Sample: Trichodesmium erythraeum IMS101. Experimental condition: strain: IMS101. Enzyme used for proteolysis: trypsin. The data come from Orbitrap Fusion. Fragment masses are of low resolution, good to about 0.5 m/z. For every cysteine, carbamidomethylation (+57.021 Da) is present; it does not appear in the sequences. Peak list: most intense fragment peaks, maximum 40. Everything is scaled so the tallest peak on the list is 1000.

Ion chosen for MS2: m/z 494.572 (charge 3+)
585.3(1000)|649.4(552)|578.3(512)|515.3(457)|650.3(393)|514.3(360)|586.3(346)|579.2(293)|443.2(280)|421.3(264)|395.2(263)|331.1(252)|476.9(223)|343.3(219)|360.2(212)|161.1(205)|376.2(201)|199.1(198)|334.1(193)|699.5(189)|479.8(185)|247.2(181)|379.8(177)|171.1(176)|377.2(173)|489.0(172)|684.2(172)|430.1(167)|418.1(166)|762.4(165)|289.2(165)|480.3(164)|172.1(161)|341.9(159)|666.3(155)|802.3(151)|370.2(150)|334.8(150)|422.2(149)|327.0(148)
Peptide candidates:
  STTSQNTLAAM(ox)ANR (prob. 0.99)
Mods: oxidation on M11; Backbone bonds with an ion: 5 of 13; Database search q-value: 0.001; Protein match: Nitrogenase iron protein (nifH, O34106); Organism: Trichodesmium erythraeum
Peak annotations:
m/z 161.1: a2
m/z 171.1: b2-H2O
m/z 289.2: y2
m/z 360.2: y3
m/z 578.3: y5
m/z 649.4: y6
m/z 762.4: y7